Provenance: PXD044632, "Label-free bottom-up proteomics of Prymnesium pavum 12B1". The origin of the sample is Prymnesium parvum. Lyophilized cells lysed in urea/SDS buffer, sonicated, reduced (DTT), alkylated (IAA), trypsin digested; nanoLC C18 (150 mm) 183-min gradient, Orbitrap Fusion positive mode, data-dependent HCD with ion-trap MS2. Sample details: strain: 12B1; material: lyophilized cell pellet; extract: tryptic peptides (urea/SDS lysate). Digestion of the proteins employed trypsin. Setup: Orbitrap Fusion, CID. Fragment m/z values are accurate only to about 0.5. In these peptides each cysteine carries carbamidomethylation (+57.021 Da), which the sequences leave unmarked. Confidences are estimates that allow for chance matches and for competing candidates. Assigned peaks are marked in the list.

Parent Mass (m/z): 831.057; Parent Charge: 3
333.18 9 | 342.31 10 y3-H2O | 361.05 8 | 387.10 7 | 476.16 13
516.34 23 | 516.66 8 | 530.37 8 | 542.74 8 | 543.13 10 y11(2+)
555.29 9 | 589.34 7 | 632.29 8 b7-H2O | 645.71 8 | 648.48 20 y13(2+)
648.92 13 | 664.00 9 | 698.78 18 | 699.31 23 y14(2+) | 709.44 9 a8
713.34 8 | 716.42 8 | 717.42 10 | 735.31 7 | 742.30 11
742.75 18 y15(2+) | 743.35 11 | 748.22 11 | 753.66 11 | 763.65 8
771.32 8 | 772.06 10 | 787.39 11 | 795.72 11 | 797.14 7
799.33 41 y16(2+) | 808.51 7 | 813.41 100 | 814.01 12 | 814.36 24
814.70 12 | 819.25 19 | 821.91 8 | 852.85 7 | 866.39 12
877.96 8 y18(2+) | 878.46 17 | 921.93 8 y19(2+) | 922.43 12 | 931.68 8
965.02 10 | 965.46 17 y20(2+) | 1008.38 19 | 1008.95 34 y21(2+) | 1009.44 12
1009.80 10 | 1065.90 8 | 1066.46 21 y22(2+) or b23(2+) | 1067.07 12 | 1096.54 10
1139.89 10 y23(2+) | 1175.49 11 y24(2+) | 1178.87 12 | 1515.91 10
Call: AAAFDSSSSALSTPNPTTSHGSGNVK
Estimated confidence: 99%
Other contenders: none found
Modifications: none
Theoretical neutral mass: 2490.1623 Da
Intensity explained: 28%
Organism: Prymnesium parvum
Measured neutral mass: 2490.149 Da